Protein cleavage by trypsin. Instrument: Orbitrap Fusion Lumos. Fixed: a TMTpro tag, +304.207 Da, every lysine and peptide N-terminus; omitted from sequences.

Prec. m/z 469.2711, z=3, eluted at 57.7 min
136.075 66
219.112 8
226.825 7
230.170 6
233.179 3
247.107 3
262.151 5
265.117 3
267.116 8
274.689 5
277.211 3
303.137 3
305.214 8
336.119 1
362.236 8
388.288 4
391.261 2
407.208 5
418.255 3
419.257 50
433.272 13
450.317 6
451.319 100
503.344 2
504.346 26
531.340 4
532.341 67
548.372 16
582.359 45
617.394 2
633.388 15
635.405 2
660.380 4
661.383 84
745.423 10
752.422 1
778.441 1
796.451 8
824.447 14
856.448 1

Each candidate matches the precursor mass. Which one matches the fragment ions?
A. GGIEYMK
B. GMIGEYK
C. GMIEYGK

Choose A, GGIEYMK.

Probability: 0.99
Matched peaks: 451.319 y1 +K, 582.359 y2 +M, 745.423 y3 +Y, 362.236 b1 +G, 419.257 b2 +G, 532.341 b3 +I, 661.383 b4 +E, 824.447 b5 +Y, 856.448 y4-H2O, 391.261 a2, 504.346 a3, 633.388 a4, 796.451 a5, 136.075 immonium Y, 305.214 tag ion